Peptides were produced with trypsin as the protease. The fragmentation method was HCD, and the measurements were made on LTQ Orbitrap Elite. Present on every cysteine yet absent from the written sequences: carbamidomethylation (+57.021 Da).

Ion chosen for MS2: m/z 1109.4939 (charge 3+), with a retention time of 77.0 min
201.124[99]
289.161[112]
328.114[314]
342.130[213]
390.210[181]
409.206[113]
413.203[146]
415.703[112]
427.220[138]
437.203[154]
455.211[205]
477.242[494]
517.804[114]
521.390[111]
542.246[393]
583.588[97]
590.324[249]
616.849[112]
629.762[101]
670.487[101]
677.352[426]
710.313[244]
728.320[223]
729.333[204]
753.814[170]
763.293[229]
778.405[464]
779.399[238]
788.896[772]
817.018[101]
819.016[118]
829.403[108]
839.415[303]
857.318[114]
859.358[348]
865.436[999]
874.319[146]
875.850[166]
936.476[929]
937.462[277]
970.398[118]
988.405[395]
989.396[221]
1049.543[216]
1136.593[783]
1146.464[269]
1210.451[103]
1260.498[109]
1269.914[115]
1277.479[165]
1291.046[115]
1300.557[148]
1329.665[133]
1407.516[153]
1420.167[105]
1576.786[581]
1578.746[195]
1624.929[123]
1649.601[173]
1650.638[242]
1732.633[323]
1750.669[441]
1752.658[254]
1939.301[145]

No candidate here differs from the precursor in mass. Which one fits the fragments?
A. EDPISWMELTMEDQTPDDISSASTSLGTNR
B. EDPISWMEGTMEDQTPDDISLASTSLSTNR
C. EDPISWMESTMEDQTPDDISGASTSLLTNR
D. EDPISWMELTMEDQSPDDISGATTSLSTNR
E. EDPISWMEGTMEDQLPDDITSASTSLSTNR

Best fit: B
Looking at matched b and y ions, we get 8 for A, 21 for B, 8 for C, 12 for D and 16 for E.

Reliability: high
Peak annotations: y2 289.161, y3 390.210, y4 477.242, y5 590.324, y6 677.352, y7 778.405, y8 865.436, y9 936.476, y10 1049.543, y11 1136.593, y15 1576.786, y15 2+ 788.896, y16 2+ 839.415, b3 342.130, b4 455.211, b5 542.246, b6 728.320, b7 859.358, b8 988.405, b10 1146.464, b15 1750.669, b4-H2O 437.203, b6-H2O 710.313, b8-H2O 970.398, a4 427.220, int IS 201.124, int PDD 328.114, int DPIS 413.203